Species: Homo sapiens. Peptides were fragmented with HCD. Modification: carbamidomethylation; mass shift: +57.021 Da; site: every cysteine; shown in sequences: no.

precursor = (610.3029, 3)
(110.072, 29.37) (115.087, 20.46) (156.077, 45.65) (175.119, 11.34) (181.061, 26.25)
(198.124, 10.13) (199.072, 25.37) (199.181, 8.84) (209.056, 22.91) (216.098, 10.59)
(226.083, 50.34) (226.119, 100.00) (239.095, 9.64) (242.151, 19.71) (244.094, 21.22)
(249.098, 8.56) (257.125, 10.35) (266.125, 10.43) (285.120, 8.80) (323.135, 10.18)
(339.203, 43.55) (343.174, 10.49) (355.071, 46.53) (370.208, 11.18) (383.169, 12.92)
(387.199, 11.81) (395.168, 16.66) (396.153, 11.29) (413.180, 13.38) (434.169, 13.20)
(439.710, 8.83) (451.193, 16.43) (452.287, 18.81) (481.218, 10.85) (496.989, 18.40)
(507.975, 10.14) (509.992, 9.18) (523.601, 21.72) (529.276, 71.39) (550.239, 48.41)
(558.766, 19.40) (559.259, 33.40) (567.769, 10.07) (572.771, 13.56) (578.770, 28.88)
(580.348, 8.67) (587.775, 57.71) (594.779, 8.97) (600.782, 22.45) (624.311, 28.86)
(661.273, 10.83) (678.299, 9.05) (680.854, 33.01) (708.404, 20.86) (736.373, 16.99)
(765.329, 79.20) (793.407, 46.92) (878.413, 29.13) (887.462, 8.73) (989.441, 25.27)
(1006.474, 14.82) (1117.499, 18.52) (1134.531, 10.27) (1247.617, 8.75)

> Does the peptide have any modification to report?
None.

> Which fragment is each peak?
y_1 +H (156.077); y_2 +E (285.120); y_3 +Q (413.180); y_4 +H (550.239); y_5 +Q (678.299); y_6 +S (765.329); y_6++ (383.169); y_7 +I (878.413); y_7++ (439.710); y_8 +Q (1006.474); y_9 +Q (1134.531); y_9++ (567.769); y_10 +L (1247.617); y_10++ (624.311); y_11++ +L (680.854); y_13++ +PQ (793.407); y_13+++ (529.276); b_2 +EN (244.094); y_3-H2O (395.168); y_3-NH3 (396.153); y_5-NH3 (661.273); y_8-NH3 (989.441); y_9-NH3 (1117.499); y_9-H2O++ (558.766); y_9-NH3++ (559.259); y_12-NH3++ (736.373); b_2-H2O (226.083); b_3-H2O (323.135); b_4-H2O (451.193); a_2 (216.098); internal PQ-CO (198.124); internal PQ (226.119); internal QL (242.151); internal QQ (257.125); internal QH (266.125); internal PQL (339.203); internal LQQ (370.208); internal PQLL (452.287); internal SQHQ (481.218); internal PQLLQ (580.348); internal PQLLQQ (708.404); imm(H) (110.072)

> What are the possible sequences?
ENPQLLQQISQHQEH
Estimated probability: 99%